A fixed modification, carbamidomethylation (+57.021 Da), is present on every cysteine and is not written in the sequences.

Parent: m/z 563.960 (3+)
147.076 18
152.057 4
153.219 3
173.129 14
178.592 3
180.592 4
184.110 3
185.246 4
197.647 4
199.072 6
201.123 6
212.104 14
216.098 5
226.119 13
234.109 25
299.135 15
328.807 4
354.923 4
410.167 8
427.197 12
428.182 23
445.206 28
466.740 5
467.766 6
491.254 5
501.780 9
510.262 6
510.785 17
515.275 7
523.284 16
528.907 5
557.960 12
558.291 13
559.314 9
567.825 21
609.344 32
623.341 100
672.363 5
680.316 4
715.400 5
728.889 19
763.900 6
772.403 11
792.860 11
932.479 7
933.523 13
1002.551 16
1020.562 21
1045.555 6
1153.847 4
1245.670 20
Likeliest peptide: SILHRPTGASPQPNSQ
Confidence in the match: probable, 90%
PTMs: none | Calculated monoisotopic mass: 1688.8594 Da | Explained intensity: 71% | Organism: Ferrimicrobium acidiphilum | Neutral mass: 1688.858 Da | Cleavage: one end was not made by the enzyme | Stretches of unproven order: S1-I2, L3-A9, P13-N14
Peak assignments:
147.076,y1
173.129,a2
184.110,int PN-CO
201.123,b2
212.104,int PN
216.098,y2-H2O
226.119,int PQ
234.109,y2
299.135,int PNS
427.197,y4-H2O
428.182,y4-NH3
445.206,y4
501.780,b10-H2O(2+)
510.785,b10(2+)
557.960,precursor-H2O(3+)
558.291,precursor-NH3(3+)
559.314,b11(2+)
623.341,b12(2+)
680.316,y13-NH3(2+)
728.889,b14(2+)
763.900,b15-NH3(2+)
772.403,b15(2+)
933.523,b9
1002.551,b10-H2O
1020.562,b10
1245.670,b12

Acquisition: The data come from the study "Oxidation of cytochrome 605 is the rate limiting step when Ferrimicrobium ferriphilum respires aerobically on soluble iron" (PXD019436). The sample originates from Ferrimicrobium acidiphilum DSM 19497. Recorded for this sample: strain: DSM 19497; material: cells. The peptides come from proteins digested with trypsin. How were the spectra acquired? On Orbitrap Fusion, using HCD.